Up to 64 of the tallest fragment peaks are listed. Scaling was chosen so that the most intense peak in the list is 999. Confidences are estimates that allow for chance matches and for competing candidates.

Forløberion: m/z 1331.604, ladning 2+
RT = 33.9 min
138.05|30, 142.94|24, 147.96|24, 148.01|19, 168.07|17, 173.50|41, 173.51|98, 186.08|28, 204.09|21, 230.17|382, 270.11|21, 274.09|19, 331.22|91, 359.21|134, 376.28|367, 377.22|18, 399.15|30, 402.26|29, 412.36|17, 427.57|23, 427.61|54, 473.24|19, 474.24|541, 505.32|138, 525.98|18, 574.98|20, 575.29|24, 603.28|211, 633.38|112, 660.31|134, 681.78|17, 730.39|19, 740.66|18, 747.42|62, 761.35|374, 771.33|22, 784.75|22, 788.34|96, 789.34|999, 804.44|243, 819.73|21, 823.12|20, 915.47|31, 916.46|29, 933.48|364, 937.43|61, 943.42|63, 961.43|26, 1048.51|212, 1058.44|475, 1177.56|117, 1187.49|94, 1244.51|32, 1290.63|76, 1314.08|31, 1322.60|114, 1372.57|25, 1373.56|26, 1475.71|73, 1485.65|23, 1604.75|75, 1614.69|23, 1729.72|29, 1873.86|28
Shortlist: {"[+229.1629]-EDEGEPGDEGQLEDEGNQEK[+229.1629]": "almost certain"}
Mods: a TMT 6/10/11-plex tag on the N-terminus and a TMT 6/10/11-plex tag on K20 | Calculated monoisotopic mass: 2661.1931 Da | Intensity explained: 88% | Backbone bonds with an ion: 18 of 19 | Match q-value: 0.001 | Protein match: Transcription elongation factor A protein-like 5 (TCEAL5, Q5H9L2) | Location: 55-74 | Organism: Homo sapiens | Precursor neutral mass: 2661.193 Da | Residues the ladder does not order: P6-G7
Annotation: 376.28 y1; 505.32 y2; 633.38 y3; 747.42 y4; 804.44 y5; 933.48 y6; 1048.51 y7; 1177.56 y8; 1290.63 y9; 1475.71 y11; 1604.75 y12; 1873.86 y15; 937.43 y15^2; 359.21 b1; 474.24 b2; 603.28 b3; 660.31 b4; 789.34 b5; 943.42 b7; 1058.44 b8; 1187.49 b9; 1244.51 b10; 1372.57 b11; 1485.65 b12; 1614.69 b13; 1729.72 b14; 730.39 y4-17; 915.47 y6-18; 916.46 y6-17; 771.33 b5-18; 331.22 a1; 575.29 a3; 761.35 a5; 1322.60 prec-18^2; 270.11 int. PGD; 399.15 int. EPGD; 230.17 whole tag; 1373.56 b11 isotope

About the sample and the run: Taxon: Homo sapiens. SDS lysis of frozen tumour tissue, pooling per subgroup, trypsin digestion, TMT 4-plex labelling, basic pH RP fractionation into 12 fractions, TiO2 phosphopeptide enrichment; nanoLC-MS/MS on Orbitrap Fusion/Velos, HCD, data-dependent. Sample conditions: material: pituitary tumour tissue; clinical group: non-functioning pituitary tumour; extract: TiO2 phosphopeptide enrichment; tmt channels: non-invasive/non-recurrent (126), invasive (127, 129), recurrent (130); fraction: bRPLC fraction 7. Enzyme: trypsin. Fragmentation type: HCD.